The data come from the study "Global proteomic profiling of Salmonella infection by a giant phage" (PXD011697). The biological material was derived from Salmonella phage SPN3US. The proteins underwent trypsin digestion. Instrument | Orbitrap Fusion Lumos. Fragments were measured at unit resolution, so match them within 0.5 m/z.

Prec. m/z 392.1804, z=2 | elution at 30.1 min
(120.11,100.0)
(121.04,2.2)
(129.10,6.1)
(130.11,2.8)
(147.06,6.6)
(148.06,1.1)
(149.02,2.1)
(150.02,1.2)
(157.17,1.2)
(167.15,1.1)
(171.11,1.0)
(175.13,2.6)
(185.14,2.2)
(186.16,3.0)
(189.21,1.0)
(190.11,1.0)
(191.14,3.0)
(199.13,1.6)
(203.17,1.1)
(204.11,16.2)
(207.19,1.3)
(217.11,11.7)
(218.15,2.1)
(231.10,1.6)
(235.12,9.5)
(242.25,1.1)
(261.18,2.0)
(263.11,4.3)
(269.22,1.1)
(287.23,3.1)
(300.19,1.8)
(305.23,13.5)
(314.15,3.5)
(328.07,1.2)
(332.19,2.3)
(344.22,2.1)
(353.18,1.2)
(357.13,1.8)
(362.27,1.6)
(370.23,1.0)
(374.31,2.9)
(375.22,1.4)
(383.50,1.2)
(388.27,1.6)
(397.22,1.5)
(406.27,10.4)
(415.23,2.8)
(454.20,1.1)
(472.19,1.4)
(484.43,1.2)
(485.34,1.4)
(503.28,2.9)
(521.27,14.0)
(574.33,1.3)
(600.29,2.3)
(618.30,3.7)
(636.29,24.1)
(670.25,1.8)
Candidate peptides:
* FDDTTGK 0.99
Mods: none
Calculated mass: 782.3446 Da
Precursor error: +2.0 ppm
Intensity explained: 39%
Measured neutral mass: 782.346 Da
Order not shown by the fragments: none
Ions assigned: y1 = 147.06; y2 = 204.11; y3 = 305.23; y4 = 406.27; y5 = 521.27; y6 = 636.29; b2 = 263.11; y1-18 = 129.10; y2-18 = 186.16; y3-18 = 287.23; y5-18 = 503.28; y6-18 = 618.30; a2 = 235.12